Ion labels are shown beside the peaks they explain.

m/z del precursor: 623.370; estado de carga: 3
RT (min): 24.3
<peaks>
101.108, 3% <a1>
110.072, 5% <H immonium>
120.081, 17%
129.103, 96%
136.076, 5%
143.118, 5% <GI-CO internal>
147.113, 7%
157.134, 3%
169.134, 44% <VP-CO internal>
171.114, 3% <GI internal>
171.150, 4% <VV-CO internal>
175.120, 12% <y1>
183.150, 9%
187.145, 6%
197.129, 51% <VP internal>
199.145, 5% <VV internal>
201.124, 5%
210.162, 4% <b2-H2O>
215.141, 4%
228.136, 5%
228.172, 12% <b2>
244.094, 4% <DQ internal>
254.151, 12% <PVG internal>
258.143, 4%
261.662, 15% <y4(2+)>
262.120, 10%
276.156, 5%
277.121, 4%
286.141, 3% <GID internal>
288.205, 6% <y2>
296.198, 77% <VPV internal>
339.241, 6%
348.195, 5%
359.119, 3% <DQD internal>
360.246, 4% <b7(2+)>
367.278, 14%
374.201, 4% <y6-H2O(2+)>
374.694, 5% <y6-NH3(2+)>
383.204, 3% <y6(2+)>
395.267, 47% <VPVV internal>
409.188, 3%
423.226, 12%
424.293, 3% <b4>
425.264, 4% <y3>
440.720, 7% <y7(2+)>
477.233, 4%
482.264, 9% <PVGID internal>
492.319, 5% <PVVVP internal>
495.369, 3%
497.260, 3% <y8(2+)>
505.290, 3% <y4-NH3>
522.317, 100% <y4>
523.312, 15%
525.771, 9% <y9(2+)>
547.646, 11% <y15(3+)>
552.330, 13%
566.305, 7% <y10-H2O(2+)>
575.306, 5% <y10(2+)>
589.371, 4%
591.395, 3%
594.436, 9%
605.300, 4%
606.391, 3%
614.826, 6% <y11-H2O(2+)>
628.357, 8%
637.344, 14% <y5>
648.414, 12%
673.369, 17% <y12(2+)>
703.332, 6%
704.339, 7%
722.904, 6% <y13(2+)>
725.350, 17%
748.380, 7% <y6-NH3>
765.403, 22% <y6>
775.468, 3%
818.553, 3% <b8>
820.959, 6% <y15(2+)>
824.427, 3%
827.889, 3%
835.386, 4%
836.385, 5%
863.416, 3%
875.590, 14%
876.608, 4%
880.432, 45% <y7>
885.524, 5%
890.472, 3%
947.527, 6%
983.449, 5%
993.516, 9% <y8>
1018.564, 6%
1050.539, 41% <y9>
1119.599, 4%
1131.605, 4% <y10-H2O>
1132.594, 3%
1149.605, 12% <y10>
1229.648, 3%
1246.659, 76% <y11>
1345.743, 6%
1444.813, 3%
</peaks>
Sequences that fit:
- KVPVVVPVGIDQDPHIR 99%
Modified residues: none
Monoisotopic mass: 1867.0680 Da
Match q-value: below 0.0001
Protein's organism: Methanococcus maripaludis
Neutral mass: 1867.088 Da

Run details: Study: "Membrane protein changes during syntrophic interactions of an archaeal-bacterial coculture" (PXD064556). Species listed for the study: Nitratidesulfovibrio vulgaris str. Hildenborough and Methanococcus maripaludis S2. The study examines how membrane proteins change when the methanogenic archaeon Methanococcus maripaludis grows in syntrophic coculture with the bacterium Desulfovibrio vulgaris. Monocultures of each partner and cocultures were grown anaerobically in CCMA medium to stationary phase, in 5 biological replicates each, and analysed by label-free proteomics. Digestion: trypsin. The instrument in this experiment was Orbitrap Exploris 480; ions were fragmented by HCD.